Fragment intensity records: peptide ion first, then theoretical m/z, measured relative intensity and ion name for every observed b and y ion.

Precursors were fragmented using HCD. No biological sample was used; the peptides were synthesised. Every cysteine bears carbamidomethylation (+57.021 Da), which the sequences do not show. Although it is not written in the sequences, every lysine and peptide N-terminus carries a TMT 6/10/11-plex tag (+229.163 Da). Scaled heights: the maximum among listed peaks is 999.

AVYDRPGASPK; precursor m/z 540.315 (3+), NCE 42
mz=237.17, relInt=190, ann=y2 2+
mz=280.68, relInt=30, ann=y3 2+
mz=301.21, relInt=609, ann=b1
mz=316.20, relInt=150, ann=y4 2+
mz=376.28, relInt=470, ann=y1
mz=393.24, relInt=80, ann=y6 2+
mz=400.28, relInt=649, ann=b2
mz=417.74, relInt=220, ann=b5 2+
mz=471.29, relInt=410, ann=y7 2+
mz=473.33, relInt=999, ann=y2
mz=494.77, relInt=20, ann=b7 2+
mz=528.80, relInt=20, ann=y8 2+
mz=530.29, relInt=40, ann=b8 2+
mz=560.36, relInt=270, ann=y3
mz=563.34, relInt=270, ann=b3
mz=573.81, relInt=50, ann=b9 2+
mz=610.34, relInt=60, ann=y9 2+
mz=659.87, relInt=60, ann=y10 2+
mz=678.37, relInt=500, ann=b4
mz=688.42, relInt=180, ann=y5
mz=785.47, relInt=380, ann=y6
mz=834.47, relInt=20, ann=b5

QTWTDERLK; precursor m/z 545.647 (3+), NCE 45
mz=323.23, relInt=320, ann=y3 2+
mz=358.23, relInt=779, ann=b1
mz=376.28, relInt=879, ann=y1
mz=387.76, relInt=999, ann=y4 2+
mz=445.27, relInt=20, ann=y5 2+
mz=459.28, relInt=589, ann=b2
mz=489.36, relInt=739, ann=y2
mz=495.79, relInt=20, ann=y6 2+
mz=573.79, relInt=30, ann=b7 2+
mz=588.83, relInt=30, ann=y7 2+
mz=639.36, relInt=80, ann=y8 2+
mz=645.36, relInt=180, ann=b3
mz=645.46, relInt=20, ann=y3
mz=746.40, relInt=80, ann=b4
mz=774.50, relInt=100, ann=y4
mz=861.43, relInt=380, ann=b5
mz=889.53, relInt=20, ann=y5
mz=990.47, relInt=40, ann=b6
mz=1176.66, relInt=30, ann=y7
mz=1277.71, relInt=60, ann=y8

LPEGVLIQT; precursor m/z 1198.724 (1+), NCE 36
mz=248.12, relInt=30, ann=y2
mz=343.25, relInt=999, ann=b1
mz=440.31, relInt=50, ann=b2
mz=569.35, relInt=240, ann=b3
mz=626.37, relInt=529, ann=b4
mz=725.44, relInt=599, ann=b5
mz=838.52, relInt=420, ann=b6
mz=856.48, relInt=20, ann=y8
mz=951.61, relInt=100, ann=b7
mz=1079.67, relInt=30, ann=b8